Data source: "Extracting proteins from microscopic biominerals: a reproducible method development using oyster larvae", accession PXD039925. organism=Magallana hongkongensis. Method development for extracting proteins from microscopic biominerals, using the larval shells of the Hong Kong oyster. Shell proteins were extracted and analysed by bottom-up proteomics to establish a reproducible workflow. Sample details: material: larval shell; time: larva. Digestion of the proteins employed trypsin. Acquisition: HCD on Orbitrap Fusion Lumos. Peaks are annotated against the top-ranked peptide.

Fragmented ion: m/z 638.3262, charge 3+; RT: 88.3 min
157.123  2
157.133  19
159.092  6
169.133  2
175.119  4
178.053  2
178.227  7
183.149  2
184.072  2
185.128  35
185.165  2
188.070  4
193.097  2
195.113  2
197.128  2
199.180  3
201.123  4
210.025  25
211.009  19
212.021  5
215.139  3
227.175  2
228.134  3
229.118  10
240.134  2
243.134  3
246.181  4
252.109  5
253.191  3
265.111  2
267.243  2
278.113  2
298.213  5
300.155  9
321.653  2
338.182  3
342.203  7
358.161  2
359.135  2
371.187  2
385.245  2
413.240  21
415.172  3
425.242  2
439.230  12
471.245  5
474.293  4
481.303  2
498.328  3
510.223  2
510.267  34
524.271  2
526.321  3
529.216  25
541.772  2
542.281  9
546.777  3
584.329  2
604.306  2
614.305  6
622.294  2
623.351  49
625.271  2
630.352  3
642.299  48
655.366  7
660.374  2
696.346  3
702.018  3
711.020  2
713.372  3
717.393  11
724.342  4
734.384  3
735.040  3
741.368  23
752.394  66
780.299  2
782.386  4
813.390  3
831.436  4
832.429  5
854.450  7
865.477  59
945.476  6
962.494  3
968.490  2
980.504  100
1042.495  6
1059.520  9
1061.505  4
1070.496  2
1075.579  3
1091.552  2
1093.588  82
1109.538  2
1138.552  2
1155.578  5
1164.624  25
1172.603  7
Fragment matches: 246.181 -> y2; 474.293 -> y4; 660.374 -> y5; 717.393 -> y6; 831.436 -> y7; 945.476 -> y8; 1059.520 -> y9; 1172.603 -> y10; 252.109 -> b2; 415.172 -> b3; 529.216 -> b4; 265.111 -> b4²⁺; 642.299 -> b5; 321.653 -> b5²⁺; 741.368 -> b6; 371.187 -> b6²⁺; 854.450 -> b7; 968.490 -> b8; 541.772 -> b9²⁺; 1042.495 -> y9-NH3; 1155.578 -> y10-NH3; 625.271 -> b5-NH3; 724.342 -> b6-NH3; 614.305 -> a5; 713.372 -> a6; 359.135 -> GWD internal; 159.092 -> imm W
Putative IDs:
* HNYNIVLNNNGWDIVK (secure, 99%)
Mods: none; Calculated mass: 1911.9591 Da; Error: -1.2 ppm; Share of listed intensity explained: 21%; Cleavages seen: 12 of 15; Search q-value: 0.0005; Measured neutral mass: 1911.957 Da; Residues the ladder does not order: H1-N2, D13-I14, V15-K16